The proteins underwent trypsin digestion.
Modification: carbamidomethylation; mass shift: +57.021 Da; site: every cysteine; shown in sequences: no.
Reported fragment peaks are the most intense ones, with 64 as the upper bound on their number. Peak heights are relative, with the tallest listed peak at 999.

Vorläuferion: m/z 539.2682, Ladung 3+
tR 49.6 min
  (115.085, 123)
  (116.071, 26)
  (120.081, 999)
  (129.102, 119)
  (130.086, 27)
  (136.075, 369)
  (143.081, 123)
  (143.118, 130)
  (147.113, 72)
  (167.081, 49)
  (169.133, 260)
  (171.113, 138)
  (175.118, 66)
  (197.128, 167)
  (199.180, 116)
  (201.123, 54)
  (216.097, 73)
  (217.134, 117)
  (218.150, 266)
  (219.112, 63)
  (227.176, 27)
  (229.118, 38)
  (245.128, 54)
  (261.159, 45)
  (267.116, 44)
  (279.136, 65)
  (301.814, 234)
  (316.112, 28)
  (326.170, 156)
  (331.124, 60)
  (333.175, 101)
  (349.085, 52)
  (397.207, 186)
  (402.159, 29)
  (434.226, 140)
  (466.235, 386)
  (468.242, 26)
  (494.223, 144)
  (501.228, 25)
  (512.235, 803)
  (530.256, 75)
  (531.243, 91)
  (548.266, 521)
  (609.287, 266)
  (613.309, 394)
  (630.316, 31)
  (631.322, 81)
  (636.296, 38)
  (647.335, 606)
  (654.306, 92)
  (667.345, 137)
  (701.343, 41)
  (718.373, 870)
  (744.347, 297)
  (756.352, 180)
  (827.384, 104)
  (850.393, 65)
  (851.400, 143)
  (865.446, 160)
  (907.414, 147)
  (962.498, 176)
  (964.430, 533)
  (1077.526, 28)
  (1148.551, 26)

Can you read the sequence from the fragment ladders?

The neutral mass of the precursor (m/z 539.2682, 3+) is 1614.783 Da.

y series | from C-terminus | start H2O + H+ (19.018):
y1 147.113: +128.095 = K
y2 218.150: +71.037 = A
y3 333.175: +115.025 = D
y4 434.226: +101.051 = T
y5 548.266: +114.040 = N
y6 647.335: +99.069 = V
y7 718.373: +71.038 = A
y8 865.446: +147.073 = F
y9 962.498: +97.052 = P
y10 1077.526: +115.028 = D
y11 1148.551: +71.025 = A
Step from the last y ion to MH+: 467.24 = a gap, left open

Beginning at a proton (1.007), read the b ions from the N-terminus:
b2 143.081: +142.074 = possibly A + A
b? 468.242: +325.161 = a gap, left open
b? 654.306: +186.064 = a gap that could be W, or A + D, or E + G

Together the steps give (142.074 Da)(325.161 Da)ADPFAVNTDAK, with each open stretch written as its mass.

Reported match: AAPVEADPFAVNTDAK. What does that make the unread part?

Gap 142.074 -> AA (142.074)
Gap 325.161 -> PVE (325.164)
Its calculated mass is 1614.789 Da, and the precursor gives 1614.783.

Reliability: 0.99
Peak annotations:
ion	m/z
y1	147.113
y2	218.150
y3	333.175
y4	434.226
y5	548.266
y6	647.335
y7	718.373
y8	865.446
y9	962.498
y10	1077.526
y11	1148.551
b2	143.081
b5	468.242
b7	654.306
y1-H2O	129.102
y1-NH3	130.086
y2-NH3	201.123
y5-H2O	530.256
y5-NH3	531.243
y6-NH3	630.316
y7-NH3	701.343
b7-H2O	636.296
a2	115.085
int(AV-CO)	143.118
int(PV-CO)	169.133
int(AV)	171.113
int(PV)	197.128
int(NT)	216.097
int(PF-CO)	217.134
int(FA)	219.112
int(VE)	229.118
int(PF)	245.128
int(EAD)	316.112
int(PVE)	326.170
int(NTD)	331.124
int(APVE)	397.207
int(NTDA)	402.159
int(PVEAD)	512.235
int(PVEADP)	609.287
imm. F	120.081